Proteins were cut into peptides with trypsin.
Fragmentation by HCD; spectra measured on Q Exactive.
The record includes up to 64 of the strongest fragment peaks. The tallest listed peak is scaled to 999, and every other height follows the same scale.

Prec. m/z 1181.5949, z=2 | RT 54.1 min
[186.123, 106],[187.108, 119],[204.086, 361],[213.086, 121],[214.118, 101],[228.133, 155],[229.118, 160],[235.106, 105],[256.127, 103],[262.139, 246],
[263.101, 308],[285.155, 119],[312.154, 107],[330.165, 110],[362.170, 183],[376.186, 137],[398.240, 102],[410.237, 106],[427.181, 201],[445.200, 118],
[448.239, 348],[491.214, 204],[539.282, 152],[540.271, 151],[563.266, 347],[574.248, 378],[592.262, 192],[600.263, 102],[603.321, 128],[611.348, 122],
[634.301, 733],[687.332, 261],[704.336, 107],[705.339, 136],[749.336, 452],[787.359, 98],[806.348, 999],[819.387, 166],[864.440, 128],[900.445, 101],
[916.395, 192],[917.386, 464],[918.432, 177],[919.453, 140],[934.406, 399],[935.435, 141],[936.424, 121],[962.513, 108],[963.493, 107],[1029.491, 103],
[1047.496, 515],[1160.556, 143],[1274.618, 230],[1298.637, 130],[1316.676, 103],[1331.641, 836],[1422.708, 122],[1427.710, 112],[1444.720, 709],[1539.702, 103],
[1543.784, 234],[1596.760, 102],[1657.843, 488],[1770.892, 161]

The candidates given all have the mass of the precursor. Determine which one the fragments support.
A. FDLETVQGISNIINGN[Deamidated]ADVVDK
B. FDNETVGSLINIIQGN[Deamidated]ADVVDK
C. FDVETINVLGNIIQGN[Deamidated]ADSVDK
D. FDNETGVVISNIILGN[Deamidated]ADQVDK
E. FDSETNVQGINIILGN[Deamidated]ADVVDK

The peptide is FDVETINVLGNIIQGN[Deamidated]ADSVDK (C). Matched b and y ions by option: 5 for A, 2 for B, 20 for C, 2 for D and 2 for E.

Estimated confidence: 98%
Fragment ions: 186.123 = internal NV-CO, 187.108 = internal SV, 214.118 = internal NV, 228.133 = internal IN, 229.118 = internal VE, 235.106 = a_2, 262.139 = y_2, 263.101 = b_2, 285.155 = internal LGN, 312.154 = internal VET-H2O, 330.165 = internal VET, 362.170 = b_3, 398.240 = internal LGNI, 448.239 = y_4, 491.214 = b_4, 563.266 = y_5, 574.248 = b_5-H2O, 592.262 = b_5, 634.301 = y_6, 687.332 = b_6-H2O, 705.339 = b_6, 749.336 = y_7, 806.348 = y_8, 819.387 = b_7, 900.445 = b_8-H2O, 916.395 = y_9-H2O, 917.386 = y_9-NH3, 934.406 = y_9, 1029.491 = y_10-H2O, 1047.496 = y_10, 1274.618 = y_12, 1331.641 = y_13, 1427.710 = y_14-NH3, 1444.720 = y_14, 1543.784 = y_15, 1657.843 = y_16, 1770.892 = y_17